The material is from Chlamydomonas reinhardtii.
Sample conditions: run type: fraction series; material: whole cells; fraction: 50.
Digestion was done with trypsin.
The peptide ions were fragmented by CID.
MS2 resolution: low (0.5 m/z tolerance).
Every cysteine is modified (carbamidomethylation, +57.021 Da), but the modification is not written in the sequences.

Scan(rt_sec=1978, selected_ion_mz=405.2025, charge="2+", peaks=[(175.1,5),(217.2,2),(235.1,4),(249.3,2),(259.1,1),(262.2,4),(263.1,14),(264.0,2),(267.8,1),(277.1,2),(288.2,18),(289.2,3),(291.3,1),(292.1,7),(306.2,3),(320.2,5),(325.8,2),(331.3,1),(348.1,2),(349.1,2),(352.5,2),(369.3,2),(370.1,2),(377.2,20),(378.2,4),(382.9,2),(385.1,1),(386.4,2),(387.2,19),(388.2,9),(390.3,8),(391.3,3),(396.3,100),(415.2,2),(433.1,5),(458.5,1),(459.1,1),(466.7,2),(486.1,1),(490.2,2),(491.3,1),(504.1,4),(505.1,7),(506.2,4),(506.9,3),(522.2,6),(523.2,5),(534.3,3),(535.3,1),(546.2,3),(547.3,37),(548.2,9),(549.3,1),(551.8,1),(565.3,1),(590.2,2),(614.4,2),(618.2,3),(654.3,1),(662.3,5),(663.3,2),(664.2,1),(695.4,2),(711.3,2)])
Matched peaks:
- y1 +R, 175.1
- y2 +M, 306.2
- y3 +A, 377.2
- y4 +L, 490.2
- y5 +G, 547.3
- y6 +D, 662.3
- b2 +FD, 263.1
- b3 +G, 320.2
- b4 +L, 433.1
- b5 +A, 504.1
- y2-H2O, 288.2
- a2, 235.1
- a3, 292.1
- prec-H2O²⁺, 396.3
- y3+i, 378.2
- y5+i, 548.2
- y6+i, 663.3
Best hit: FDGLAMR, probability 0.99
Calculated mass: 808.3902 Da
Error: +0.4 ppm
Measured neutral mass: 808.390 Da